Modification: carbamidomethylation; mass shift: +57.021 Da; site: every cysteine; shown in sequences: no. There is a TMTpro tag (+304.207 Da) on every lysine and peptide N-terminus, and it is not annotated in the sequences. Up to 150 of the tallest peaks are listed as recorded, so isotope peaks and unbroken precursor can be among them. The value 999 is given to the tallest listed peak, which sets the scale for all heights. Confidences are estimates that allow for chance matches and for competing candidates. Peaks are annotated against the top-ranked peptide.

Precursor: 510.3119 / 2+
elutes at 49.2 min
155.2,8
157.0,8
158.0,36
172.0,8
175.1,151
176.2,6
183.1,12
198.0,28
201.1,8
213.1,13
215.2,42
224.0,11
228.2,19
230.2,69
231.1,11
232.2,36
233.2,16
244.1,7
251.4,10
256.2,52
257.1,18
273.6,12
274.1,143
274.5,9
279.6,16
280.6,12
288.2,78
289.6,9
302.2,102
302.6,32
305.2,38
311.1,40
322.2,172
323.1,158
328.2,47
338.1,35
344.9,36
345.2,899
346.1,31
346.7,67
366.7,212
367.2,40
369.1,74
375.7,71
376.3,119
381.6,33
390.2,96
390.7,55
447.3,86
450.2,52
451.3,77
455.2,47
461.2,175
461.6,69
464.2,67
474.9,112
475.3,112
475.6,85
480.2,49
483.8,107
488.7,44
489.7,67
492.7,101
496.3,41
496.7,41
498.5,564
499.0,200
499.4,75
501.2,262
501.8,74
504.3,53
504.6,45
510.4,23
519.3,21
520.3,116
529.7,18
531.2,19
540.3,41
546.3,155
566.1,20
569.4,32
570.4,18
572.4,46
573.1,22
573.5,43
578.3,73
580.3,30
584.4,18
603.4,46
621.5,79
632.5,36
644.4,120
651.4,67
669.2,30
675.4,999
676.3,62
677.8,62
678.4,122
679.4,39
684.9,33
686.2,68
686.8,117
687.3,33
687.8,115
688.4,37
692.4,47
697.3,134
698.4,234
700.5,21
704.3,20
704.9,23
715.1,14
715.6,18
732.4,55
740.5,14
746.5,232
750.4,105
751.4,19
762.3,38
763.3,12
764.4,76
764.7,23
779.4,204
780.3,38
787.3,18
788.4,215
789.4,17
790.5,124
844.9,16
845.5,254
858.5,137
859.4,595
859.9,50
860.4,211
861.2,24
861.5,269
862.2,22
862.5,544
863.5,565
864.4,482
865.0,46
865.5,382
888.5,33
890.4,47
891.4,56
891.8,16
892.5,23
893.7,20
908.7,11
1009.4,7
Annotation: 175.1 y1 | 232.2 y2 | 345.2 y3 | 376.3 b1 | 447.3 b2 | 501.2 precursor-H2O 2+ | 546.3 b3 | 644.4 y6 | 675.4 b4 | 676.3 b4 M+1 | 788.4 b5 | 789.4 b5 M+1 | 845.5 b6
Sequence: AAVEIGR
Confidence: highly likely, 95%
Calculated monoisotopic mass: 1018.6096 Da
Error: -0.3 ppm
Intensity explained: 24%
Cleavages seen: 6 of 6
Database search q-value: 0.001
Residues the ladder does not order: none

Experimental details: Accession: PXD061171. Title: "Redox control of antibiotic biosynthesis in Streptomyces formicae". Biological source: Streptomyces formicae. Proteins were digested with trypsin. Fragmentation by CID; spectra measured on Orbitrap Eclipse. Expect fragment mass errors of up to 0.5 m/z.